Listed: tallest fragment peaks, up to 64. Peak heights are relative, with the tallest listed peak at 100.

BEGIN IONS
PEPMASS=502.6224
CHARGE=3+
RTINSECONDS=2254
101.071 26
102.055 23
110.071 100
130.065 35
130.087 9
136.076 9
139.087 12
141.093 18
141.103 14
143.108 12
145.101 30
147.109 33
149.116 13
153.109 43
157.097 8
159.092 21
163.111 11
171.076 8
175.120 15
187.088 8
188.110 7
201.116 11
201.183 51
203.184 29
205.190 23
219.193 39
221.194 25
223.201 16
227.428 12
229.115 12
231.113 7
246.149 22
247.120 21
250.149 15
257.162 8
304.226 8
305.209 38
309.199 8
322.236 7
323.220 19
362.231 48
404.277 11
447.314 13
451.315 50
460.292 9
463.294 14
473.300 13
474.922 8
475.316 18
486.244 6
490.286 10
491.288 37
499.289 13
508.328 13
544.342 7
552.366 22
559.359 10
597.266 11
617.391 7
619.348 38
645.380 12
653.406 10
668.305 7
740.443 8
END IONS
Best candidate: [iTRAQ8plex]-WQFSTTK[iTRAQ8plex]
Probability: 99%
Modified residues: an iTRAQ 8-plex tag on the N-terminus and an iTRAQ 8-plex tag on K7
Intensity explained: 23%
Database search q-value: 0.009
Matched peaks: 101.071: Imm-Q, 159.092: Imm-W, 305.209: whole tag, 451.315: y1, 463.294: a1, 491.288: b1, 499.289: y6-18^2+, 552.366: y2, 619.348: b2, 653.406: y3, 740.443: y4

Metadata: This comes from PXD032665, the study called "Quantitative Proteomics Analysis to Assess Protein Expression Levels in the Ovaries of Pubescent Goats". The sample derives from Capra hircus. Experimental condition: strain: Anhui white goat; material: ovary; itraq mix: prepubertal and pubertal ovaries. Proteolytic enzyme: trypsin. The instrument was Q Exactive HF.